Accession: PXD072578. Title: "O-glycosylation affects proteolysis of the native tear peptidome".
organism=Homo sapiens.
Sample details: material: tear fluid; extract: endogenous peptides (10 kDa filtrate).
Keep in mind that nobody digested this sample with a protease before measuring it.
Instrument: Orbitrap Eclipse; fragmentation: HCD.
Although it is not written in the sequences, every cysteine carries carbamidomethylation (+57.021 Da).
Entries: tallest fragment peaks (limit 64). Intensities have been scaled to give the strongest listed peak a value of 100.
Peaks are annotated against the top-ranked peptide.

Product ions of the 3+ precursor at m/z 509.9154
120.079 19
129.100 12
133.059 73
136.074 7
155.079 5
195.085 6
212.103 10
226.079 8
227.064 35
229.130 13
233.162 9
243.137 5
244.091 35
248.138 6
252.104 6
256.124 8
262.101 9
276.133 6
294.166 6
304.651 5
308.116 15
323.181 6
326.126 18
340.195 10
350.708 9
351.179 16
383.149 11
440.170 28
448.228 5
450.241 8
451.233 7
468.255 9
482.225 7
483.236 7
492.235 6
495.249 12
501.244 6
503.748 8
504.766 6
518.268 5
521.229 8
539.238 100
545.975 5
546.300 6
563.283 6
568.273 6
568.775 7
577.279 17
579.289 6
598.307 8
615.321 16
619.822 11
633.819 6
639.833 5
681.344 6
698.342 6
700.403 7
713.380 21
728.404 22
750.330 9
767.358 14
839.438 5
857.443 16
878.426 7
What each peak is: 120.079 is immonium F, 133.059 is y1, 155.079 is internal PG, 195.085 is internal HG, 212.103 is internal PGG, 244.091 is y2-H2O, 248.138 is internal QF-CO, 262.101 is y2, 276.133 is internal QF, 308.116 is b3-H2O, 326.126 is b3, 340.195 is internal PGGK, 383.149 is b4, 440.170 is b5, 468.255 is internal PGGKQ, 495.249 is y9++, 503.748 is b11++, 521.229 is b6-H2O, 539.238 is b6, 568.273 is b12-H2O++, 568.775 is b12-NH3++, 577.279 is b12++, 615.321 is internal PGGKQF, 633.819 is b13++, 698.342 is b14++, 750.330 is b9, 878.426 is b10
Candidates:
- GMHGGVPGGKQFIEN [99%]
PTMs: none
Precursor mass error: -3.7 ppm
Intensity explained: 58%
Bonds covered: 10 of 14
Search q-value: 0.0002
From protein: Extracellular glycoprotein lacritin (LACRT, Q9GZZ8)
Residues: 105-119
Measured neutral mass: 1526.724 Da